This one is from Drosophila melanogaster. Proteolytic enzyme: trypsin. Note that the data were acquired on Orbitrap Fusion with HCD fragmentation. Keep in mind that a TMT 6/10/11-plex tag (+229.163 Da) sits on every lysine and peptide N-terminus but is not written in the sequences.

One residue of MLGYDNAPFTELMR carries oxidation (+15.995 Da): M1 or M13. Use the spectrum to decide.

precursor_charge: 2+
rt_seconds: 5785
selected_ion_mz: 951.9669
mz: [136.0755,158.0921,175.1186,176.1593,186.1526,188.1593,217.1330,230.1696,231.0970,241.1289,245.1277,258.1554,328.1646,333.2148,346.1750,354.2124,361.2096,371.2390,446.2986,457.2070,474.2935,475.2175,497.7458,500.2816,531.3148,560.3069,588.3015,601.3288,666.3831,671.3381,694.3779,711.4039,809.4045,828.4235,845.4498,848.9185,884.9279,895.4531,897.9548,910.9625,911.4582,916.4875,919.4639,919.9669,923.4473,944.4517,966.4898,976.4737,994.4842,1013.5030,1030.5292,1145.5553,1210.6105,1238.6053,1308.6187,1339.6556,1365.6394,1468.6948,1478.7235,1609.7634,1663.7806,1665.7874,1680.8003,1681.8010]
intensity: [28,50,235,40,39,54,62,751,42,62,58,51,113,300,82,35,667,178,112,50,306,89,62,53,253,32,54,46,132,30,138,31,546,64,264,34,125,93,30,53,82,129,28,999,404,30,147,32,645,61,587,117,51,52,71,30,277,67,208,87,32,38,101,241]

Site = M13; peptide = MLGYDNAPFTELM(+15.99)R. Placement on M13 fits b1 at 361.2096, b5 at 809.4045 and b7 at 994.4842; placement on M1 does not.

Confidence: confident
Annotation: Imm-Y (136.0755), y1-17 (158.0921), y1 (175.1186), tag ion (230.1696), y2-64 (258.1554), PFT-18 internal (328.1646), a1 (333.2148), PFT internal (346.1750), b1 (361.2096), y3-64 (371.2390), a2 (446.2986), b2 (474.2935), PFTE internal (475.2175), y4-64 (500.2816), b3 (531.3148), PFTEL internal (588.3015), y5-64 (601.3288), a4 (666.3831), b4 (694.3779), b5 (809.4045), y7-64 (845.4498), a6 (895.4531), y8-64 (916.4875), p-64(2+) (919.9669), b6 (923.4473), a7 (966.4898), b7-18 (976.4737), b7 (994.4842), y9-64 (1030.5292), y10-64 (1145.5553), a9 (1210.6105), b9 (1238.6053), y11-64 (1308.6187), b10 (1339.6556), y12-64 (1365.6394), b11 (1468.6948), y13-64 (1478.7235)